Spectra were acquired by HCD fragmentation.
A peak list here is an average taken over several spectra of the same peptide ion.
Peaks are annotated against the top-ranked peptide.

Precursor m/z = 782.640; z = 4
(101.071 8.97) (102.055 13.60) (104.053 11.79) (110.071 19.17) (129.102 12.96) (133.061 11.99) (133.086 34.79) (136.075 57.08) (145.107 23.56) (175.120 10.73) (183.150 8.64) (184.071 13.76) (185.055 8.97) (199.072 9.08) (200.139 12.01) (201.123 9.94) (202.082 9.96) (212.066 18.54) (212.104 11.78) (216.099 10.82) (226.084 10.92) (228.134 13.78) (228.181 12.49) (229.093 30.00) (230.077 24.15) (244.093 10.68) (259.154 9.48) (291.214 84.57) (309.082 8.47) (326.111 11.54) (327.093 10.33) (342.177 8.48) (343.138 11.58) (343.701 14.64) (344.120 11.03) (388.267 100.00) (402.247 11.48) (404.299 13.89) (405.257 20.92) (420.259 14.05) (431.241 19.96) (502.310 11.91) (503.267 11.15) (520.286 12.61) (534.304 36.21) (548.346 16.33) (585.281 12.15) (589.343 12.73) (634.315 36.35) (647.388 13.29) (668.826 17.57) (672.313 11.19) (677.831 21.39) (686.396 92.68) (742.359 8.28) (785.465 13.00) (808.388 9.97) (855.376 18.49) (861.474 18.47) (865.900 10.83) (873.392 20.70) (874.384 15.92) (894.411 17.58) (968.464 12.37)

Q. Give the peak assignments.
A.
- 104.053: Imm-M
- 145.107: intact tag
- 184.071: int. SN-H2O
- 200.139: int. NL-CO
- 202.082: int. SN
- 212.104: int. NP
- 228.134: int. NL
- 229.093: int. NN
- 230.077: int. ND
- 291.214: y1
- 342.177: int. NNL
- 343.701: y5++
- 344.120: int. DNN
- 388.267: y2
- 431.241: b5++
- 502.310: y3
- 503.267: b7++
- 548.346: b2
- 589.343: y4
- 634.315: b9++
- 668.826: b10-H2O++
- 677.831: b10++
- 686.396: y5
- 742.359: b11-H2O++
- 785.465: y6
- 808.388: b12++
- 861.474: b5
- 865.900: b13++
- 894.411: b14++

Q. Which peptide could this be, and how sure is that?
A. [iTRAQ4plex]-MK[iTRAQ4plex]PTDGSFDSFNDGVDNNLVPSNPK[iTRAQ4plex]
Probability correct: 0.99